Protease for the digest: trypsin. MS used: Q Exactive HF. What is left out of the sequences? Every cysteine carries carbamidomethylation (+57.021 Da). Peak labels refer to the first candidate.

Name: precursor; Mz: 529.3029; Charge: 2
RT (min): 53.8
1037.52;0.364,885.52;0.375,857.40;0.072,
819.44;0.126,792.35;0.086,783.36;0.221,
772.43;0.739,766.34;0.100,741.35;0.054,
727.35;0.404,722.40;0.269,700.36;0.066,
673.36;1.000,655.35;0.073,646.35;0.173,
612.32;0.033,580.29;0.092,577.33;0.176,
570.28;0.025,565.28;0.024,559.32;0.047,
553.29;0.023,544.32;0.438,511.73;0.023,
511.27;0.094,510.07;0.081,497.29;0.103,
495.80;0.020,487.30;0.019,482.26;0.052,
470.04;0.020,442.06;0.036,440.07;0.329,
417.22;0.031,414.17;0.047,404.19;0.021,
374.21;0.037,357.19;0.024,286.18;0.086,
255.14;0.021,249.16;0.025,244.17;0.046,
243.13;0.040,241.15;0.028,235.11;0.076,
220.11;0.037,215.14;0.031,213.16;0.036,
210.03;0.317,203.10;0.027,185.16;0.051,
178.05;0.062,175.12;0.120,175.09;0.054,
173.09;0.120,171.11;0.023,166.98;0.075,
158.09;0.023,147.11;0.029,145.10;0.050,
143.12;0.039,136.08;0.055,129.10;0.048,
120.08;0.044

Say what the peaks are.
143.12 int GL-CO; 145.10 a2; 158.09 y1-NH3; 171.11 int GL; 173.09 b2; 175.12 y1; 185.16 int LV-CO; 213.16 int LV; 286.18 b3; 357.19 y3-NH3; 374.21 y3; 487.30 y4; 544.32 y5; 553.29 b6-H2O; 655.35 y6-H2O; 673.36 y6; 772.43 y7; 885.52 y8

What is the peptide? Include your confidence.
TALVEGLAQR - 0.98

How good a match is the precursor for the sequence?
Since the calculated m/z is 529.3037, the error works out to -1.4 ppm.